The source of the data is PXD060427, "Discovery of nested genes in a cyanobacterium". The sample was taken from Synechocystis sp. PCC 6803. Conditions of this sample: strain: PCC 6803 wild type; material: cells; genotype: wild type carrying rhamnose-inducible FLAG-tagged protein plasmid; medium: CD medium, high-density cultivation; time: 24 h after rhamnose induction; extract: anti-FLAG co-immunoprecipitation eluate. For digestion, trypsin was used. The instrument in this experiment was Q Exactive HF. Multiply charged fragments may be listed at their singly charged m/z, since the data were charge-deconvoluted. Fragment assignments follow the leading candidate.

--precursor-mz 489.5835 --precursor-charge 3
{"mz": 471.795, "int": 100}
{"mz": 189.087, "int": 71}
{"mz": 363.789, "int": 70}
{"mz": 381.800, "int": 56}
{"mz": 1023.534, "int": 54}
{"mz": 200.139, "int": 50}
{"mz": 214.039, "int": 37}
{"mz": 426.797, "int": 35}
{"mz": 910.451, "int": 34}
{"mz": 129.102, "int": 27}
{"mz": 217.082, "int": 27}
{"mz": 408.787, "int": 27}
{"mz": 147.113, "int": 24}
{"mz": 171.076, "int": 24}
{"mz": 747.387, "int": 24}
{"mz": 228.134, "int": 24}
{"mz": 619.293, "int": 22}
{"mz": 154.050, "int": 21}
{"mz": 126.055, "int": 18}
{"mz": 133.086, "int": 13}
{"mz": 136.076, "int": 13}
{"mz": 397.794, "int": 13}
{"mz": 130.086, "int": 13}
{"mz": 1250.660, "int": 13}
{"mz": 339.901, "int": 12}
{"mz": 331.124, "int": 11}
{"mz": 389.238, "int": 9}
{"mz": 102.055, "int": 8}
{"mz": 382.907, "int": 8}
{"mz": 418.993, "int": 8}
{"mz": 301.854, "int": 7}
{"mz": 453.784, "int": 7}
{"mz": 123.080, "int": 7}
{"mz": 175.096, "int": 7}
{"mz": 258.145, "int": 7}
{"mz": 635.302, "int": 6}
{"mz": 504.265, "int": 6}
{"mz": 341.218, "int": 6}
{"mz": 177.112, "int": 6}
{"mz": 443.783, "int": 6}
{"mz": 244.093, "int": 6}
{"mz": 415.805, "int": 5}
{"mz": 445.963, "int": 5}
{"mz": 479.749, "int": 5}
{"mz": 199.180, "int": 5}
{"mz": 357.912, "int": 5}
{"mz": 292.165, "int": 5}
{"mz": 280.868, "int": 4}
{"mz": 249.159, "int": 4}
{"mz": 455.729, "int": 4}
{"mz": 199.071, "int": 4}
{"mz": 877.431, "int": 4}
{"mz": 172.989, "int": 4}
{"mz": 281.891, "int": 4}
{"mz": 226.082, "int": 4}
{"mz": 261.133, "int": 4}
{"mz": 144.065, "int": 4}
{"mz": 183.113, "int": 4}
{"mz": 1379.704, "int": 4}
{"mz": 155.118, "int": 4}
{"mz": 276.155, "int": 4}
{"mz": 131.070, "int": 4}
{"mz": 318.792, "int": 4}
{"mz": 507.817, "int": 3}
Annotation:
- y1, 147.113
- y2, 276.155
- y3, 389.238
- y4, 504.265
- y5, 619.293
- y6, 747.387
- y7, 910.451
- y7++, 455.729
- y8, 1023.534
- y10, 1250.660
- y11, 1379.704
- b2, 217.082
- b3, 331.124
- y1-H2O, 129.102
- y1-NH3, 130.086
- y2-H2O, 258.145
- b2-H2O, 199.071
- a2, 189.087
- internal NIL, 341.218
- immonium E, 102.055
- immonium Y, 136.076
Putative IDs:
  SENILYKDDLEK (prob. 0.99)
PTMs: none; Molecular formula: C64H103N15O24; Bond coverage: 11 of 11; Protein: Ferredoxin--NADP reductase (petH, Q55318); Residues: 306-317; Measured neutral mass: 1465.729 Da; Stretches of unproven order: none